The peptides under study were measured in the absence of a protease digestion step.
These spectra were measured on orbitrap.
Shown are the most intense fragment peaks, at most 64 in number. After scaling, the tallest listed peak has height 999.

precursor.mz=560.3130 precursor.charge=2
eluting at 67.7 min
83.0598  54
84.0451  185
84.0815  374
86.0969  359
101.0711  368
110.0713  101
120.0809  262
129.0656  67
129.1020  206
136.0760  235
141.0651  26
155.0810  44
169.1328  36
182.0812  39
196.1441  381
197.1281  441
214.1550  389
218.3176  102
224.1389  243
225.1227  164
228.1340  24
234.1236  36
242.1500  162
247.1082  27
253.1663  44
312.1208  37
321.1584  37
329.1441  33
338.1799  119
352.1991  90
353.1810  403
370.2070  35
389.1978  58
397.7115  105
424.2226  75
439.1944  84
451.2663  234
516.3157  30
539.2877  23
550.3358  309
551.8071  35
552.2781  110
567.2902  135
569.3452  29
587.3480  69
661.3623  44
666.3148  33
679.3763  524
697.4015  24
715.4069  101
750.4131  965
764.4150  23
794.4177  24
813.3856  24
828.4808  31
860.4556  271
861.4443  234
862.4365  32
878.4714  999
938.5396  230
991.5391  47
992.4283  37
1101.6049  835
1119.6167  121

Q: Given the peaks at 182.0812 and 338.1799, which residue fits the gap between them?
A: Gap 156.0987: arginine (R), residue mass 156.1011.

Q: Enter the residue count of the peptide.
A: Peptide length = 9 residues.

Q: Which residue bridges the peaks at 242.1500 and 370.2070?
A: The two peaks differ by 128.0570; this matches glutamine (Q), residue mass 128.0586.

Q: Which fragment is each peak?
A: 182.08 [y1 +Y] | 338.18 [y2 +R] | 451.27 [y3 +L] | 550.34 [y4 +V] | 679.38 [y5 +E] | 750.41 [y6 +A] | 878.47 [y7 +Q] | 242.15 [b2 +QL] | 370.21 [b3 +Q] | 938.54 [b8] | 321.16 [y2-NH3] | 661.36 [y5-H2O] | 860.46 [y7-H2O] | 861.44 [y7-NH3] | 224.14 [b2-H2O] | 225.12 [b2-NH3] | 352.20 [b3-H2O] | 353.18 [b3-NH3] | 424.22 [b4-NH3] | 552.28 [b5-H2O] | 101.07 [a1] | 214.16 [a2] | 1119.62 [p] | 329.14 [int QAE] | 84.05 [Imm-E-H2O] | 86.10 [Imm-L/I] | 136.08 [Imm-Y]

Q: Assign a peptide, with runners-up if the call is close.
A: QLQAEVLRY (almost certain)

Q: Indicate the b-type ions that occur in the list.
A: b2, b3 and b8.

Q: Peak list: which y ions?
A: y1, y2, y3, y4, y5, y6 and y7.

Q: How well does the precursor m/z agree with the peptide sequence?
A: The calculated m/z is 560.3115, so the error is +2.7 ppm.

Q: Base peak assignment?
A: m/z 878.4714 represents y7, namely the last 7 residues (QAEVLRY), charge 1+.